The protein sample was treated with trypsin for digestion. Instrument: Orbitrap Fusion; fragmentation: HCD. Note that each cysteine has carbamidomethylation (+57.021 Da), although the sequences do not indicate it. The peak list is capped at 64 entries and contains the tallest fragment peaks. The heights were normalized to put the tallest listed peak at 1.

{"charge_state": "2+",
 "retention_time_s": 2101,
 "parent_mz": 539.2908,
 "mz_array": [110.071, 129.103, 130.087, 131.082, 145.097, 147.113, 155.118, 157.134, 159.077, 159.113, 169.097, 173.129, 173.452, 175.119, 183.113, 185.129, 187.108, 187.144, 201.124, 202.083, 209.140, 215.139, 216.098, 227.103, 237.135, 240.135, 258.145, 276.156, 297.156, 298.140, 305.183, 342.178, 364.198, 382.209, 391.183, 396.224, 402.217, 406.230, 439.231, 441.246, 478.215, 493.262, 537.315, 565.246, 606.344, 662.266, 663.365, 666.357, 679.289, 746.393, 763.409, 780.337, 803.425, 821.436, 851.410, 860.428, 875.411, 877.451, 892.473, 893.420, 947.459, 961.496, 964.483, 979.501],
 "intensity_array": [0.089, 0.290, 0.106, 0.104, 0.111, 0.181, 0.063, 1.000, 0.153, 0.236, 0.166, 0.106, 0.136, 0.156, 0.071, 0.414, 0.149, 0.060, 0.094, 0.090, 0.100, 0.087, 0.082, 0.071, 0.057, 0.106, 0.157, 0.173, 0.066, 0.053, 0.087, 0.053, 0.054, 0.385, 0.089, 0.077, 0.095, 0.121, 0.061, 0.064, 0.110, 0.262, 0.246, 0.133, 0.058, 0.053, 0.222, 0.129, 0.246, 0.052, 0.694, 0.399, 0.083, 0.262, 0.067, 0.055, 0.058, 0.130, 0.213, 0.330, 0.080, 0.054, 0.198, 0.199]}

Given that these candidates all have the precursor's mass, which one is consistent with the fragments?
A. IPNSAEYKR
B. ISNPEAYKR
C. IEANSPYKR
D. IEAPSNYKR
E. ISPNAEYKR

(B)
Matched b and y ions per candidate: 3 for A, 9 for B, 2 for C, 2 for D and 6 for E.

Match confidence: 0.99
Marked peaks: {"a2": 173.129, "y1": 175.119, "b2-H2O": 183.113, "b2": 201.124, "b3-H2O": 297.156, "b3-NH3": 298.140, "y6++": 382.209, "y7++": 439.231, "y4": 537.315, "y5": 666.357, "y6": 763.409, "y7-NH3": 860.428, "y7": 877.451, "y8-NH3": 947.459, "y8": 964.483}
Likely co-fragmented peptide: AILTNSSDEK (2+, m/z 539.27): y1 147.113, b2 185.129, y2 276.156, y3 391.183, y4 478.215, y5 565.246, y6 679.289, y7 780.337, y8 893.420